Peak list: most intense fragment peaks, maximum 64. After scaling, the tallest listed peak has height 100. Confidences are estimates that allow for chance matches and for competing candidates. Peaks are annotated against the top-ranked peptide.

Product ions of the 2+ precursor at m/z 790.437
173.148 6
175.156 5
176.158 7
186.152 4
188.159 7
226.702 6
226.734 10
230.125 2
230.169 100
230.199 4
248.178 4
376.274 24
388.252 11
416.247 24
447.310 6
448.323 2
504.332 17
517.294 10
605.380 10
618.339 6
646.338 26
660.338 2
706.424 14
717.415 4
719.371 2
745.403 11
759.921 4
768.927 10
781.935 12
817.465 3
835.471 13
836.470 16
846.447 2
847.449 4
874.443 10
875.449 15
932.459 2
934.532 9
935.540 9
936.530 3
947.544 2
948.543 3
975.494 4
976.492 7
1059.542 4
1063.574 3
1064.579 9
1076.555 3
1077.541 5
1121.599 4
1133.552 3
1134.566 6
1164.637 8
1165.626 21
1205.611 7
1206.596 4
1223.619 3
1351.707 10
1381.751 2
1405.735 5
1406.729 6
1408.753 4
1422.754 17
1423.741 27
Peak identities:
m/z 376.27: y1 +K(+229.16)
m/z 447.31: y2 +A
m/z 504.33: y3 +G
m/z 605.38: y4 +T
m/z 706.42: y5 +T
m/z 835.47: y6 +E
m/z 934.53: y7 +V
m/z 1063.57: y8 +E
m/z 1164.64: y9 +T
m/z 416.25: b1 +(+229.16)-W
m/z 517.29: b2 +T
m/z 646.34: b3 +E
m/z 745.40: b4 +V
m/z 874.44: b5 +E
m/z 975.49: b6 +T
m/z 1076.56: b7 +T
m/z 1133.55: b8 +G
m/z 817.47: y6-H2O
m/z 388.25: a1
m/z 618.34: a3
m/z 717.42: a4
m/z 846.45: a5
m/z 781.94: parent-NH3^2+
m/z 230.17: intact tag
m/z 935.54: y7 isotope
m/z 936.53: y7 2nd isotope
Call: (+229.16)-WTEVETTGAK(+229.16) (confidence 99%)
Modifications: a TMT 6/10/11-plex tag on the N-terminus and a TMT 6/10/11-plex tag on K10 | Formula: C65[13C]8H116N14[15N]2O22 | Monoisotopic mass: 1578.8659 Da | Share of listed intensity explained: 57% | Cleavages seen: 9 of 9 | Neutral mass: 1578.859 Da | Residues whose order the peaks leave open: none

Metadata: The sample comes from Arabidopsis thaliana. Experimental condition: material: whole seedlings. The digesting enzyme was trypsin. Instrument and fragmentation method: Q Exactive, HCD.